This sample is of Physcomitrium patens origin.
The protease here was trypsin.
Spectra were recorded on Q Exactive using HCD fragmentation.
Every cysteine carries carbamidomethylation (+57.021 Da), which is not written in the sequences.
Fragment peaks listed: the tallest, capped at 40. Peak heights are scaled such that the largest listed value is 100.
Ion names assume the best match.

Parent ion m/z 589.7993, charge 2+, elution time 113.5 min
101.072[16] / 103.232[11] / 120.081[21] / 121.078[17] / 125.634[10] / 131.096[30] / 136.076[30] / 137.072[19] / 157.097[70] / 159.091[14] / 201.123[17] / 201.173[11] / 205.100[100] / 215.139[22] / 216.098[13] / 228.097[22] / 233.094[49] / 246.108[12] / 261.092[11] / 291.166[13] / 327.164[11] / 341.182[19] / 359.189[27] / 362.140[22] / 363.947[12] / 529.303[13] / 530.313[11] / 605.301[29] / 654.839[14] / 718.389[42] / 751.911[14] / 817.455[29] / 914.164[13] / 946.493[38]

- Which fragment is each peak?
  {"immonium Q": 101.072, "immonium W": 159.091, "a2": 205.100, "b2": 233.094, "internal ME": 261.092, "y3": 291.166, "b3": 362.140, "y5": 605.301, "y6": 718.389, "y7": 817.455, "y8": 946.493}

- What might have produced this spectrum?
  TMEVIWQGSK 0.99

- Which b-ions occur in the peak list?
  b2 and b3.